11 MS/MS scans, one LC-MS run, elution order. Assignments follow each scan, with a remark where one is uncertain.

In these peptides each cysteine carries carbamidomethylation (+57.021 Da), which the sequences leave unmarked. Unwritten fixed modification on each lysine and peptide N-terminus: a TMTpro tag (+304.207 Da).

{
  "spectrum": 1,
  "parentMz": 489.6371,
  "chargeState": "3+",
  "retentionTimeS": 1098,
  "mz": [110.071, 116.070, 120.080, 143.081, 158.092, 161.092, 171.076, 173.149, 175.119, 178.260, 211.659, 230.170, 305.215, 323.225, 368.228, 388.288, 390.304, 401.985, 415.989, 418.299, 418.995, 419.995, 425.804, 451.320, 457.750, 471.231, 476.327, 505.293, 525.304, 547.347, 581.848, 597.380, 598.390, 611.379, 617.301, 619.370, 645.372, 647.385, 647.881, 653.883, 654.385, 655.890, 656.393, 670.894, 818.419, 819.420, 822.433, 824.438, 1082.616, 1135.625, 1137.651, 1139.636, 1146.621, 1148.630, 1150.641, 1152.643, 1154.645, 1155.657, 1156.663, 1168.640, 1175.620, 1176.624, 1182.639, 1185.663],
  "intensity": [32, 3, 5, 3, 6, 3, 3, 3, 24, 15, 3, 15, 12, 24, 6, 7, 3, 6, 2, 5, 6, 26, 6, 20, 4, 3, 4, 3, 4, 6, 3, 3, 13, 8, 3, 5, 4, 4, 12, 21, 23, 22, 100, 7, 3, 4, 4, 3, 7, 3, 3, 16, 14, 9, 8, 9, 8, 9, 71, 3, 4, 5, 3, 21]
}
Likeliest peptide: LKENQAR
Certainty: fairly confident, 90%
Alternative assignments: -
Error: +2.2 ppm; Share of listed intensity explained: 11%; Bond coverage: 5 of 6; Protein: Myosin-6 (Myh6, Q02566); Species: Mus musculus; Precursor neutral mass: 1465.889 Da; Residues the ladder does not order: E3-N4
Matched peaks: 158.09 -> y1-NH3, 175.12 -> y1, 305.22 -> cleaved tag, 390.30 -> a1, 418.30 -> b1, 425.80 -> b2^2, 471.23 -> y4-NH3, 525.30 -> y6^2, 547.35 -> b4^2, 611.38 -> b5^2, 617.30 -> y5

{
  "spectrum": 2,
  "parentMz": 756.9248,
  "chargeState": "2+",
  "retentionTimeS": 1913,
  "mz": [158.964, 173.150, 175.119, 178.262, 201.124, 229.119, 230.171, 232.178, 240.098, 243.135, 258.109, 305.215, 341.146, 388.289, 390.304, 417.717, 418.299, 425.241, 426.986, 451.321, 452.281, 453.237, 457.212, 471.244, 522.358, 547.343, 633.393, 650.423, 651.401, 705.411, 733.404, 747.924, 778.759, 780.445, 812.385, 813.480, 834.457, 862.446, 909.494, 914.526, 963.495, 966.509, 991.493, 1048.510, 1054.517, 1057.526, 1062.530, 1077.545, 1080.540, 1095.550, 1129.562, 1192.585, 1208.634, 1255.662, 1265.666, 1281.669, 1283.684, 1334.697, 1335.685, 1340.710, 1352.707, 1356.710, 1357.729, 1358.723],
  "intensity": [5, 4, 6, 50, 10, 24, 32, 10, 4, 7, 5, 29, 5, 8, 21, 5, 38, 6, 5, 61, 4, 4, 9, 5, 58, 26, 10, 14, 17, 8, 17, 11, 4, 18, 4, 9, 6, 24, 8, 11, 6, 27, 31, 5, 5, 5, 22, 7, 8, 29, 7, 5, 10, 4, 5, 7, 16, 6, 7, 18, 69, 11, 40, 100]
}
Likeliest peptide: LEGEEEAK
Certainty: confident, 99%
Alternative assignments: -
Error: +1.5 ppm; Share of listed intensity explained: 45%; Bond coverage: 7 of 7; Protein: Ryanodine receptor 2 (Ryr2, E9Q401); Species: Mus musculus; Precursor neutral mass: 1511.835 Da; Residues the ladder does not order: none
Matched peaks: 305.22 -> cleaved tag, 390.30 -> a1, 418.30 -> b1, 451.32 -> y1, 522.36 -> y2, 547.34 -> b2, 633.39 -> y3-H2O, 651.40 -> y3, 705.41 -> a4, 733.40 -> b4, 747.92 -> precursor-H2O^2, 780.45 -> y4, 834.46 -> a5, 862.45 -> b5, 909.49 -> y5, 963.50 -> a6, 966.51 -> y6, 991.49 -> b6, 1062.53 -> b7, 1077.55 -> y7-H2O, 1095.55 -> y7

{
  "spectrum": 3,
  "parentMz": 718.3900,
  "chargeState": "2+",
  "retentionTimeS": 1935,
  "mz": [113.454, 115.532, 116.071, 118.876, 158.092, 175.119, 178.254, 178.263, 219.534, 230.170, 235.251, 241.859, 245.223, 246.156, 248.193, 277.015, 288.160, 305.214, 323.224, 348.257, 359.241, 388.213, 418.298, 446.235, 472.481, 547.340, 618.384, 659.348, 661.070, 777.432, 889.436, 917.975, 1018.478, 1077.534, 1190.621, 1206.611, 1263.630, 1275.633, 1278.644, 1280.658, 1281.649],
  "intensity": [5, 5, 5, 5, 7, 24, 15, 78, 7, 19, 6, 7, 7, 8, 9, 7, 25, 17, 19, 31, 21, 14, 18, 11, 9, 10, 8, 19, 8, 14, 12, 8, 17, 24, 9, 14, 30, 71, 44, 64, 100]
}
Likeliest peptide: LEAELQSDAR
Certainty: fairly confident, 90%
Alternative assignments: -
Error: +1.1 ppm; Share of listed intensity explained: 15%; Bond coverage: 4 of 9; Protein: N-myc-interactor (Nmi, O35309); Species: Mus musculus; Precursor neutral mass: 1434.765 Da; Residues the ladder does not order: A3-D8
Matched peaks: 158.09 -> y1-NH3, 175.12 -> y1, 246.16 -> y2, 305.21 -> cleaved tag, 418.30 -> b1, 547.34 -> b2, 889.44 -> y8, 1018.48 -> y9, 1190.62 -> b8

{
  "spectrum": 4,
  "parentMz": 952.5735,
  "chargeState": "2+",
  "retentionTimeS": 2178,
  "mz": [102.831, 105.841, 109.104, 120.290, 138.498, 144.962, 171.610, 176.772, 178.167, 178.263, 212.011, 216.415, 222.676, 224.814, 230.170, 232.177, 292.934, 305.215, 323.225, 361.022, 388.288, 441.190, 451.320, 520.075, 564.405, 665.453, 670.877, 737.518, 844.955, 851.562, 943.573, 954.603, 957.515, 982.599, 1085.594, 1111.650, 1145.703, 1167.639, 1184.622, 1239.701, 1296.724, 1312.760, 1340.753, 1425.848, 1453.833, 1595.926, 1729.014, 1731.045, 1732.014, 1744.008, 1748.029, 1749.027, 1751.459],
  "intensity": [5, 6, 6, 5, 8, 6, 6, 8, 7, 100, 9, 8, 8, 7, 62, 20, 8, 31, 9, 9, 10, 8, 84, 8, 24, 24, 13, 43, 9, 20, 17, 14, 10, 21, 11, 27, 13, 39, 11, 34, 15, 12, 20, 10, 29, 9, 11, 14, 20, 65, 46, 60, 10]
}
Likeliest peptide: KNMEQTIK
Certainty: fairly confident, 90%
Alternative assignments: -
Error: -3.0 ppm; Share of listed intensity explained: 42%; Bond coverage: 7 of 7; Precursor neutral mass: 1903.132 Da; Residues the ladder does not order: none
Matched peaks: 305.22 -> cleaved tag, 451.32 -> y1, 564.41 -> y2, 665.45 -> y3, 670.88 -> b6^2, 737.52 -> b1, 851.56 -> b2, 943.57 -> precursor-H2O^2, 954.60 -> a3, 982.60 -> b3, 1111.65 -> b4, 1167.64 -> y7, 1239.70 -> b5, 1312.76 -> a6, 1340.75 -> b6, 1425.85 -> a7, 1453.83 -> b7

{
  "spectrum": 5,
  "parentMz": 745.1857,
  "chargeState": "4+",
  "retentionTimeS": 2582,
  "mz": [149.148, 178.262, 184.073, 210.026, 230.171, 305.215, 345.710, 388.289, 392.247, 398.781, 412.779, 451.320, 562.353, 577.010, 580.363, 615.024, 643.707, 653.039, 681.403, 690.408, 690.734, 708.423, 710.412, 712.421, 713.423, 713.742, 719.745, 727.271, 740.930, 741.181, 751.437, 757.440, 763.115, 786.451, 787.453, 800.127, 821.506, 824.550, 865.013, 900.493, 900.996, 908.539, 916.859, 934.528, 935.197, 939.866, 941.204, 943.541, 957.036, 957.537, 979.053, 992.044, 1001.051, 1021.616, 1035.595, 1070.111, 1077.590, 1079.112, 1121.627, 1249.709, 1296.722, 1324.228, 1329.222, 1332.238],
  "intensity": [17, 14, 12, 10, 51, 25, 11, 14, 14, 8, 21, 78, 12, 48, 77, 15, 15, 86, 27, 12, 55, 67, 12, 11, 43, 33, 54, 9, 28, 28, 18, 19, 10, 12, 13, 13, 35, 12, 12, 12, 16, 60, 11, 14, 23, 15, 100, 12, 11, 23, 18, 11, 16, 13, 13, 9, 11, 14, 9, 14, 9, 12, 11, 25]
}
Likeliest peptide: SKPMKEDNNLSLQEK
Certainty: confident, 99%
Alternative assignments: -
Error: +2.6 ppm; Share of listed intensity explained: 57%; Bond coverage: 10 of 14; Protein: Ras GTPase-activating-like protein IQGAP1 (Iqgap1, Q9JKF1); Species: Mus musculus; Precursor neutral mass: 2976.714 Da; Residues the ladder does not order: P3-D7
Matched peaks: 305.22 -> cleaved tag, 345.71 -> y3-H2O^2, 392.25 -> b1, 412.78 -> b2^2, 451.32 -> y1, 562.35 -> y2-H2O, 577.01 -> b7^3, 580.36 -> y2, 615.02 -> b8^3, 653.04 -> b9^3, 690.41 -> y3-H2O, 690.73 -> b10^3, 708.42 -> y3, 719.75 -> b11^3, 740.93 -> precursor-NH3^4, 741.18 -> precursor-NH3^4 M+1, 757.44 -> b12^3, 800.13 -> b13^3, 821.51 -> y4, 824.55 -> b2, 865.01 -> b7^2, 908.54 -> y5, 979.05 -> b9^2, 1021.62 -> y6, 1035.60 -> b10^2, 1070.11 -> b11-H2O^2, 1077.59 -> y13^2, 1079.11 -> b11^2, 1249.71 -> y8

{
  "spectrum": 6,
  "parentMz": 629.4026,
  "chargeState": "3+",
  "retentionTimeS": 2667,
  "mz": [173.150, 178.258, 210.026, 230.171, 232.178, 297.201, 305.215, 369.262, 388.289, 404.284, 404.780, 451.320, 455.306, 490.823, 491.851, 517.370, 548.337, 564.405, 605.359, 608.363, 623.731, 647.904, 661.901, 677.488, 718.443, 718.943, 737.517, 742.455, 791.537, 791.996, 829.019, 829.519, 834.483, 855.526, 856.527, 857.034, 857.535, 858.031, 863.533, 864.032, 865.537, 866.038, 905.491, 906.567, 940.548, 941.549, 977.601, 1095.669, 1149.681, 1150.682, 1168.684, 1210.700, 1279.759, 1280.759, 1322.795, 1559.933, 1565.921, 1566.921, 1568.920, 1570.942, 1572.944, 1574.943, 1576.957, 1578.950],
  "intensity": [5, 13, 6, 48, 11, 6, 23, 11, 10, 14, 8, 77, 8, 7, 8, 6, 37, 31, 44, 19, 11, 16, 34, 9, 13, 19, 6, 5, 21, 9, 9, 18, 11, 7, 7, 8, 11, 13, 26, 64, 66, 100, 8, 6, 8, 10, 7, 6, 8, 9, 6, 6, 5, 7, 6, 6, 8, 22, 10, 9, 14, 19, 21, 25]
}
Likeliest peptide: KATADNLIK
Certainty: confident, 99%
Alternative assignments: -
Error: +2.2 ppm; Share of listed intensity explained: 36%; Bond coverage: 8 of 8; Protein: Enoyl-CoA delta isomerase 1, mitochondrial (Eci1, P42125); Species: Mus musculus; Precursor neutral mass: 1885.186 Da; Residues the ladder does not order: none
Matched peaks: 305.22 -> cleaved tag, 369.26 -> b1^2, 404.78 -> b2^2, 451.32 -> y1, 455.31 -> b3^2, 490.82 -> b4^2, 548.34 -> b5^2, 564.41 -> y2, 605.36 -> b6^2, 623.73 -> precursor-NH3^3, 661.90 -> b7^2, 677.49 -> y3, 718.44 -> b8^2, 718.94 -> b8^2 M+1, 737.52 -> b1, 791.54 -> y4, 906.57 -> y5, 977.60 -> y6, 1095.67 -> b5, 1149.68 -> y8, 1150.68 -> y8 M+1, 1322.80 -> b7

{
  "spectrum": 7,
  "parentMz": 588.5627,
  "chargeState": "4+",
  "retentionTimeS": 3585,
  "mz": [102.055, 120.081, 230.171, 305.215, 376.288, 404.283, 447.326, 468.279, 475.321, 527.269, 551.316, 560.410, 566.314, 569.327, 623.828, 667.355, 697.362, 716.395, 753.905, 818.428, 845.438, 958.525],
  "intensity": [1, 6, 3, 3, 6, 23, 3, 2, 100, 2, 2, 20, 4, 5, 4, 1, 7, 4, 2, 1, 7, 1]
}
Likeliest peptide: YTFEIFDGKDSHQR
Certainty: confident, 99%
Alternative assignments: -
Error: +0.6 ppm; Share of listed intensity explained: 25%; Bond coverage: 8 of 13; Protein: Myomesin 2 (Myom2, Q14BI5); Species: Mus musculus; Precursor neutral mass: 2350.222 Da; Residues the ladder does not order: G8-D10, S11-R14
Matched peaks: 102.06 -> imm. E, 120.08 -> imm. F, 305.22 -> cleaved tag, 468.28 -> b1, 527.27 -> y4, 551.32 -> b2-H2O, 566.31 -> y7^2, 569.33 -> b2, 623.83 -> y8^2, 697.36 -> y9^2, 716.40 -> b3, 753.91 -> y10^2, 818.43 -> y11^2, 845.44 -> b4, 958.53 -> b5

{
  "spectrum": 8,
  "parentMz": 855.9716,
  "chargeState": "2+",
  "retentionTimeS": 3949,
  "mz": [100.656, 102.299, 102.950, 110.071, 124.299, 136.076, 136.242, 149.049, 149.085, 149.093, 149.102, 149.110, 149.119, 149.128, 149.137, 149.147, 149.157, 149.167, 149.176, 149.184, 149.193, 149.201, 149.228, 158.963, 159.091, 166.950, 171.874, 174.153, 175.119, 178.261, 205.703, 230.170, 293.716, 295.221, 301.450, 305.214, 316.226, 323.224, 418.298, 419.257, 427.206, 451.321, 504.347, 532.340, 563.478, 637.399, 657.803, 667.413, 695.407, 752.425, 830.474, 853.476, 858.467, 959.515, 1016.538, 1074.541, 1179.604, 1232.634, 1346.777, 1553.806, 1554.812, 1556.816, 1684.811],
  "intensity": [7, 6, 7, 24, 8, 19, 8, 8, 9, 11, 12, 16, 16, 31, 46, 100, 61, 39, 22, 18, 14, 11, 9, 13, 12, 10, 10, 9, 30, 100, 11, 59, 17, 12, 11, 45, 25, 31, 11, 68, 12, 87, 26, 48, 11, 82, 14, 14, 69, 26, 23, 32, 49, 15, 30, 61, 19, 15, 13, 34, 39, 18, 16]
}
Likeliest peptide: NLYYTDWK
Certainty: confident, 99%
Alternative assignments: -
Error: +0.7 ppm; Share of listed intensity explained: 42%; Bond coverage: 7 of 7; Protein: Nidogen-1 (Nid1, P10493); Species: Mus musculus; Precursor neutral mass: 1709.929 Da; Residues the ladder does not order: none
Matched peaks: 136.08 -> imm. Y, 159.09 -> imm. W, 305.21 -> cleaved tag, 419.26 -> b1, 451.32 -> y1, 504.35 -> a2, 532.34 -> b2, 637.40 -> y2, 667.41 -> a3, 695.41 -> b3, 752.43 -> y3, 830.47 -> a4, 853.48 -> y4, 858.47 -> b4, 959.52 -> b5, 1016.54 -> y5, 1074.54 -> b6, 1179.60 -> y6

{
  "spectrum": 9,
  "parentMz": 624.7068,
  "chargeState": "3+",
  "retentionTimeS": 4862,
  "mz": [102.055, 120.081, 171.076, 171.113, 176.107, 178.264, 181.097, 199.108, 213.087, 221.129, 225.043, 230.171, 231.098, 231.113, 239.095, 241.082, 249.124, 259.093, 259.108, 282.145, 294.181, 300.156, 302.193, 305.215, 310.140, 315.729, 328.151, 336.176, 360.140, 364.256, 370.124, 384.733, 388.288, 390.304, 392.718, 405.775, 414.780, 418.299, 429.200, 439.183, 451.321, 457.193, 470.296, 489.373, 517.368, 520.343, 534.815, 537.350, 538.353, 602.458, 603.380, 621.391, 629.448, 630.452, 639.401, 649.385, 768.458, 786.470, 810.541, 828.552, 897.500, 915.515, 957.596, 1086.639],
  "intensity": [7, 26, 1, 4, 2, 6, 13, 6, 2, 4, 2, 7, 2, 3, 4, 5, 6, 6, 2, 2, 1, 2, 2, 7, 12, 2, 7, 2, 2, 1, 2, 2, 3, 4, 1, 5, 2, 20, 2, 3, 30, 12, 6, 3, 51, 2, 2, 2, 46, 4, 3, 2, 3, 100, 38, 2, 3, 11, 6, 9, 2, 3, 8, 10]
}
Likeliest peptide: LVLPTEEFTSK
Certainty: confident, 99%
Alternative assignments: -
Error: +4.5 ppm; Share of listed intensity explained: 87%; Bond coverage: 9 of 10; Protein: von Willebrand factor A domain-containing protein 8 (Vwa8, Q8CC88); Species: Mus musculus; Precursor neutral mass: 1871.099 Da; Residues the ladder does not order: P4-T5
Matched peaks: 102.06 -> imm. E, 120.08 -> imm. F, 171.11 -> PT-CO internal, 181.10 -> PT-H2O internal, 199.11 -> PT internal, 213.09 -> TE-H2O internal, 221.13 -> FT-CO internal, 231.10 -> TE internal, 231.11 -> FT-H2O internal, 241.08 -> EE-H2O internal, 249.12 -> FT internal, 259.09 -> EE internal, 305.22 -> cleaved tag, 310.14 -> PTE-H2O internal, 328.15 -> PTE internal, 360.14 -> TEE internal, 384.73 -> y4-H2O^2, 390.30 -> a1, 418.30 -> b1, 451.32 -> y1, 457.19 -> PTEE internal, 489.37 -> a2, 517.37 -> b2, 520.34 -> y2-H2O, 538.35 -> y2, 602.46 -> a3, 621.39 -> y3-H2O, 630.45 -> b3, 639.40 -> y3, 768.46 -> y4-H2O, 786.47 -> y4, 810.54 -> b5-H2O, 828.55 -> b5, 897.50 -> y5-H2O, 915.52 -> y5, 957.60 -> b6, 1086.64 -> b7

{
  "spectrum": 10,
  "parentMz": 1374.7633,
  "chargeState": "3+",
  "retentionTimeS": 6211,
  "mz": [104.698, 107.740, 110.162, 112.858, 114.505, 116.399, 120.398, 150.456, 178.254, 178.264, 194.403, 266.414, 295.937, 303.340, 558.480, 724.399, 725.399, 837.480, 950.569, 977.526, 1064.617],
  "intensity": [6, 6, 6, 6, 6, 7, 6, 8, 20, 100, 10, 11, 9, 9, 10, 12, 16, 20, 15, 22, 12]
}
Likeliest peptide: NFSAIINPPQACILAIGASEDKLIPADNEK
Certainty: tentative, 60%
Alternative assignments: another sequence or form, tentative, 40%
Precursor neutral mass: 4121.268 Da
Matched peaks: 724.40 -> b4, 837.48 -> b5, 950.57 -> b6, 977.53 -> y6, 1064.62 -> b7

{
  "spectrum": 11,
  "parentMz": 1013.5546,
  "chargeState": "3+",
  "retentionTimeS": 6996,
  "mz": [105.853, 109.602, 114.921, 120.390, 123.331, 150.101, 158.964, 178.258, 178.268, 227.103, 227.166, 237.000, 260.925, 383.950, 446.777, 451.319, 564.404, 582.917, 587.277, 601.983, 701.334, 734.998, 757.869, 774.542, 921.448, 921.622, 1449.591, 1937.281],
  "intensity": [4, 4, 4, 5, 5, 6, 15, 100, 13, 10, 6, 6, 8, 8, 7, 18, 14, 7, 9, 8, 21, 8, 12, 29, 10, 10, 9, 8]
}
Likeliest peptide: RFGYDDDLDLTPEYLFPLLK
Certainty: fairly confident, 90%
Alternative assignments: -
Error: +4.0 ppm; Share of listed intensity explained: 31%; Bond coverage: 7 of 19; Protein: Mitochondrial Rho GTPase 1 (Rhot1, Q8BG51); Species: Mus musculus; Precursor neutral mass: 3037.642 Da; Residues the ladder does not order: R1-D7, L8-D9, T11-E13, Y14-F16, P17-L18
Matched peaks: 451.32 -> y1, 564.40 -> y2, 587.28 -> b7^2, 701.33 -> b9^2, 757.87 -> b10^2, 774.54 -> y4, 921.45 -> b13^2

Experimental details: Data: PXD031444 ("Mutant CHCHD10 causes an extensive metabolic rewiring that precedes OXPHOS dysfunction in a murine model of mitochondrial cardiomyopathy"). The sample is from Mus musculus. Recorded for this sample: material: heart. The proteins had been digested by trypsin. The fragmentation method was HCD, and the measurements were made on Orbitrap Fusion Lumos.